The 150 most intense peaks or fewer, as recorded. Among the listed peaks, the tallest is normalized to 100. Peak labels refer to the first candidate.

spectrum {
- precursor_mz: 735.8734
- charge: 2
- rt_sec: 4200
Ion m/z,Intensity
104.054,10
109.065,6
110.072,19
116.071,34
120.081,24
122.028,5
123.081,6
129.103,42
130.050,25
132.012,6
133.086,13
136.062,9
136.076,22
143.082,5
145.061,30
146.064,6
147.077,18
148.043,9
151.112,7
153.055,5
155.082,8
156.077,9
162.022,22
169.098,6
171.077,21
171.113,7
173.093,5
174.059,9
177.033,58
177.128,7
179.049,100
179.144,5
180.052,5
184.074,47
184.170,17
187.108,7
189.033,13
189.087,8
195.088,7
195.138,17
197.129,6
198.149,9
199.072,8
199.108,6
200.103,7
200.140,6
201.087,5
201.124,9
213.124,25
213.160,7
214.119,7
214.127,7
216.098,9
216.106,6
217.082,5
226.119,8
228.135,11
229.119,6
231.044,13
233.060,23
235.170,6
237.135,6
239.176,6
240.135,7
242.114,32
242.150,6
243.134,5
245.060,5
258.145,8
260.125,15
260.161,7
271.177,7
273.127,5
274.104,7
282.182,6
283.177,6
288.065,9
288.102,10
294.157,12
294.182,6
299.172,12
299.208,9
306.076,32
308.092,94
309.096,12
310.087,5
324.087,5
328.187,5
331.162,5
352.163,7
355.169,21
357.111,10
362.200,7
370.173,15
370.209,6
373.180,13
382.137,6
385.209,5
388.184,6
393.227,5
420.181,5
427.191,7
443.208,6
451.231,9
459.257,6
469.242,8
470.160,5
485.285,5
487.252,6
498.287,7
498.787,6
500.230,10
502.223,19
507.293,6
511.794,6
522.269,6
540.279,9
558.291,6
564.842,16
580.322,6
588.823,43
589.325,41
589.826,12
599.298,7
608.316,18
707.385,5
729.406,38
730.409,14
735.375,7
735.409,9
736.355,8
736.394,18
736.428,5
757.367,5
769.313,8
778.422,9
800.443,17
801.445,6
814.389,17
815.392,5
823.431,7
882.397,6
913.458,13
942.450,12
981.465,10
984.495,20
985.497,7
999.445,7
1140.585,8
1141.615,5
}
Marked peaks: y4 (443.208), y5 (500.230), y6 (599.298), y8 (757.367), y9 (814.389), y10 (913.458), y11 (984.495), y13 (1140.585), b2 (189.087), b3 (260.125), b4 (331.162), b5 (388.184), b6 (487.252), b7 (558.291), b2-H2O (171.077), b3-H2O (242.114), b5-H2O (370.173), b6-H2O (469.242), b7-H2O (540.279), a6 (459.257), imm. M (104.054), imm. H (110.072), y9 13C (815.392), y11 13C (985.497)
Peptide call: STAAGVAVGSAVGHVMG [99%]
Modified residues: none | Error: +1.8 ppm | Matched intensity: 14% | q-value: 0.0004 | Source protein: Coiled-coil-helix-coiled-coil-helix domain containing 10 (Chchd10, Q7TNL9) | Location: 46-62 | Residues the ladder does not order: S1-T2, S10-A11, H14-G17

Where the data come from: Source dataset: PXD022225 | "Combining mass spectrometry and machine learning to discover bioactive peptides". Sampled organism(s): Mus musculus. Peptidome map of seven metabolically active mouse tissues (liver, muscle, ileum, brain, pancreas, epididymal and subcutaneous fat) from four diabetes-research mouse groups: leptin receptor-deficient db/db versus db/+ on C57BL/KS, and C57BL/6J on low-fat versus high-fat diet, with 12 animals per group. The data were used to train a machine learning model that ranks candidate bioactive peptides, some of which were then tested for function. A protease was not used on the sample before the peptides were measured. Precursors were fragmented using HCD.